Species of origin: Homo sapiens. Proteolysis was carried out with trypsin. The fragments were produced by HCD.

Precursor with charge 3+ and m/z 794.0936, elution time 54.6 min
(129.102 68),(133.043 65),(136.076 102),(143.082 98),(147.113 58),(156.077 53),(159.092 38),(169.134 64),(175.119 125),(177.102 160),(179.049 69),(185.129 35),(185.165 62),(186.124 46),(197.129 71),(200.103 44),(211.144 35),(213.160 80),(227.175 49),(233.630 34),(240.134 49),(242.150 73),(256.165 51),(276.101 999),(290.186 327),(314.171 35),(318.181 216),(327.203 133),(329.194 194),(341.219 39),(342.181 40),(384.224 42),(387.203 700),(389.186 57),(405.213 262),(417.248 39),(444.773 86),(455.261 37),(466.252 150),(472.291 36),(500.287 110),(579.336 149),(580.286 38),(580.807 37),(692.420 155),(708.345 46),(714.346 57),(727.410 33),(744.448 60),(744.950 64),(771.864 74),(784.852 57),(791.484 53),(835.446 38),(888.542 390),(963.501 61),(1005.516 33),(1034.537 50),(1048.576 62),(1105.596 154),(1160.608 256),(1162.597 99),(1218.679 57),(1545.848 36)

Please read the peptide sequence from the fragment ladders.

Converting the precursor at m/z 794.0936 (3+) to neutral mass gives 2379.259 Da.

Stepping through the y ions from the C-terminus, beginning from water plus a proton (19.018):
y1 175.119: +156.101 = R
y3 329.194: +154.075 = perhaps G + P (order unknown)
y4 466.252: +137.058 = H
y5 579.336: +113.084 = L/I
y6 692.420: +113.084 = L/I
y7 791.484: +99.064 = V
y8 888.542: +97.058 = P
y9 1048.576: +160.034 = C(+57.02)
y10 1105.596: +57.020 = G
y11 1218.679: +113.083 = L/I
From the final y ion to the whole peptide (MH+): 1161.59 = a gap that this step does not resolve

b ions: N-terminus first, starting mass one proton (1.007):
b? 143.082: +142.075 = possibly A + A
b? 256.165: +113.083 = L/I
b? 384.224: +128.059 = Q
b? 455.261: +71.037 = A
b? 835.446: +380.185 = a gap that this step does not resolve
b? 963.501: +128.055 = Q
b? 1034.537: +71.036 = A
b? 1162.597: +128.060 = Q

These steps get as far as <gap 142.075>LQA<gap 380.185>QAQLGC(+57.02)PVLLH<gap 154.075>R, leaving the gaps open. Leu and Ile weigh the same, so both are written L.

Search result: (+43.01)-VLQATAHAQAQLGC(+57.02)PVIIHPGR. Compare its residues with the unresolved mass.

The gap of 142.075 is (+43.01)-V, calculated 142.074.
The gap of 380.185 is TAHA, calculated 380.181.
The gap of 154.075 is PG, calculated 154.074.
The peptide's calculated mass is 2379.259 Da.

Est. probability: 99%
Annotation: 175.119 = y1 +R | 329.194 = y3 +PG | 466.252 = y4 +H | 233.630 = y4++ | 579.336 = y5 +I | 692.420 = y6 +I | 791.484 = y7 +V | 888.542 = y8 +P | 444.773 = y8++ | 1048.576 = y9 +C(+57.02) | 1105.596 = y10 +G | 1218.679 = y11 +L | 143.082 = b1 +(+43.01)-V | 256.165 = b2 +L | 384.224 = b3 +Q | 455.261 = b4 +A | 835.446 = b8 | 963.501 = b9 +Q | 1034.537 = b10 +A | 1162.597 = b11 +Q | 133.043 = imm. C(cam)